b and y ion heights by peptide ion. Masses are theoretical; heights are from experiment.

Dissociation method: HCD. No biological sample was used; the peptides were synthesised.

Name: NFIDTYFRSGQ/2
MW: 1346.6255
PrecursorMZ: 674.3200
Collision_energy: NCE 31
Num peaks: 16
147.076 5 y1
204.098 2 y2
262.119 60 b2
291.130 2 y3
375.203 29 b3
447.231 12 y4
490.230 2 b4
543.764 1 y9++
591.277 3 b5
594.299 29 y5
757.363 26 y6
858.410 41 y7
973.437 100 y8
1057.510 3 b8
1086.521 64 y9
1201.564 2 b10

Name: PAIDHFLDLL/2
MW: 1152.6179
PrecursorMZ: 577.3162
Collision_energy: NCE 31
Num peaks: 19
132.102 14 y1
169.097 9 b2
245.186 11 y2
267.637 1 b5++
282.181 1 b3
341.171 9 b6++
360.213 1 y3
397.208 3 b4
397.713 6 b7++
455.227 100 b8++
511.769 8 b9++
534.267 10 b5
681.336 10 b6
794.420 7 b7
872.451 1 y7
909.446 41 b8
985.535 3 y8
1022.531 11 b9
1056.572 4 y9

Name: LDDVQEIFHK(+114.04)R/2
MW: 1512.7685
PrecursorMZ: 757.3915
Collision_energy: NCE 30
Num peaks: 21
175.119 24 y1
229.118 38 b2
344.145 84 b3
417.257 36 y2
443.214 19 b4
536.288 14 y7++
554.316 52 y3
571.272 8 b5
585.823 26 y8++
643.336 44 y9++
700.315 22 b6
700.849 30 y10++
701.384 100 y4
814.468 65 y5
943.511 84 y6
960.467 4 b8
1071.569 89 y7
1097.526 7 b9
1170.638 9 y8
1285.665 8 y9
1339.664 5 b10

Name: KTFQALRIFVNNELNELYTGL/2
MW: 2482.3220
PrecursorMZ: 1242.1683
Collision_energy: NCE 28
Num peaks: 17
290.171 8 y3
453.234 12 y4
566.318 4 y5
781.428 4 b13++
809.404 4 y7
837.970 8 b14++
845.499 4 b7
894.991 12 b15++
922.488 4 y8
958.583 12 b8
959.513 71 b16++
1016.055 100 b17++
1097.586 100 b18++
1105.652 17 b9
1148.110 58 b19++
1176.621 21 b20++
1204.720 17 b10

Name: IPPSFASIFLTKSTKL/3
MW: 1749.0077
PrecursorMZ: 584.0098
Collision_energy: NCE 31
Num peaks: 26
132.102 7 y1
211.144 38 b2
260.197 7 y2
339.213 5 y6++
361.245 3 y3
395.755 5 y7++
448.277 10 y4
469.289 10 y8++
576.372 10 y5
604.866 3 y11++
677.419 24 y6
678.400 14 y12++
700.366 19 b7
721.916 12 y13++
770.443 100 y14++
790.503 16 y7
809.964 2 b15++
813.451 3 b8
818.969 26 y15++
937.572 21 y8
960.519 5 b9
1050.656 5 y9
1137.688 9 y10
1208.725 5 y11
1355.793 3 y12
1442.825 2 y13

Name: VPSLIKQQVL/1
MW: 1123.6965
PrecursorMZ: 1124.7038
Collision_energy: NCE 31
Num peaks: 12
197.128 11 b2
284.160 16 b3
397.245 76 b4
510.329 77 b5
615.382 93 y5
638.424 58 b6
728.466 15 y6
766.482 71 b7
894.541 100 b8
928.583 8 y8
993.609 87 b9
1025.635 12 y9

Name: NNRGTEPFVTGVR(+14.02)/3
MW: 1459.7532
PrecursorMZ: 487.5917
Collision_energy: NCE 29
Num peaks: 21
189.135 9 y1
223.640 2 y4++
272.135 1 b5++
273.174 2 y5++
288.203 4 y2
336.657 2 b6++
345.224 29 y3
385.183 27 b7++
395.235 26 y7++
446.272 100 y4
458.717 8 b8++
508.251 5 b9++
543.263 10 b5
545.341 71 y5
616.841 2 y11++
672.306 70 b6
692.409 27 y6
769.359 3 b7
789.462 20 y7
916.427 39 b8
1015.496 1 b9

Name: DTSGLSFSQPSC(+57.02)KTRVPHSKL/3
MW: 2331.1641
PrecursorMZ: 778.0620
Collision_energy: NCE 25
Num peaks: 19
217.082 17 b2
260.197 4 y2
304.114 1 b3
347.229 4 y3
361.135 16 b4
474.219 15 b5
561.251 6 b6
581.341 6 y5
705.388 30 y12++
708.320 2 b7
769.417 8 y13++
812.933 33 y14++
876.423 3 b16++
886.467 35 y15++
929.983 100 y16++
986.525 15 y17++
993.479 4 b18++
1015.036 25 y18++
1058.552 32 y19++

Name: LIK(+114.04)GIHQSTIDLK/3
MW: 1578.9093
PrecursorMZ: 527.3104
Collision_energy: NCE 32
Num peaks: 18
147.113 58 y1
227.175 18 b2
260.197 93 y2
375.224 12 y3
469.313 12 b3
471.256 16 y8++
546.812 5 b9++
556.309 19 y10++
589.356 9 y5
639.419 4 b5
660.867 11 b11++
676.388 19 y6
677.378 100 y11++
733.920 30 y12++
776.478 8 b6
804.446 19 y7
941.505 16 y8
1111.611 10 y10

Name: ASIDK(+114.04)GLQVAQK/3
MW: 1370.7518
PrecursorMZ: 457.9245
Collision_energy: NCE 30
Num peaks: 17
147.113 57 y1
159.076 50 b2
275.171 39 y2
287.171 5 y5++
346.208 100 y3
387.187 6 b4
400.219 5 b7++
445.277 87 y4
493.293 22 y8++
513.783 6 b9++
550.807 37 y9++
573.336 55 y5
607.349 17 y10++
686.347 25 b6
743.441 72 y7
799.431 17 b7
1100.606 12 y9

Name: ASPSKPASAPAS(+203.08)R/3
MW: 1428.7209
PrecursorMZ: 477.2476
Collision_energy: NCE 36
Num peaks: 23
159.076 58 b2
175.119 16 y1
256.129 12 b3
284.658 2 b6++
317.164 14 y4++
320.177 7 b7++
343.161 3 b4
465.230 6 y2
471.256 3 b5
480.243 5 y8++
536.267 14 y3
544.291 7 y9++
568.309 6 b6
633.320 100 y4
636.333 4 y11++
639.346 11 b7
704.357 9 y5
726.378 3 b8
791.389 11 y6
797.415 1 b9
862.427 8 y7
959.479 83 y8
1174.606 2 y10

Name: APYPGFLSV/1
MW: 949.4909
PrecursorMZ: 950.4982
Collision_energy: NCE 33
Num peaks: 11
169.097 22 b2
205.118 7 y2
332.160 12 b3
429.213 5 b4
465.271 2 y4
619.345 100 y6
633.303 12 b6
746.387 9 b7
782.408 11 y7
833.419 2 b8
879.461 3 y8

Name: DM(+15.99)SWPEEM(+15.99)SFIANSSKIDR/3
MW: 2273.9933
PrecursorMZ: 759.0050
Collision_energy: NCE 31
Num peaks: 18
175.119 20 y1
263.070 44 b2
290.146 5 y2
350.102 35 b3
403.230 5 y3
531.325 5 y4
692.848 2 y12++
705.389 9 y6
757.369 9 y13++
819.432 13 y7
821.891 5 y14++
870.417 100 y15++
890.469 33 y8
963.457 9 y16++
1003.553 16 y9
1006.973 5 y17++
1150.621 7 y10
1237.654 7 y11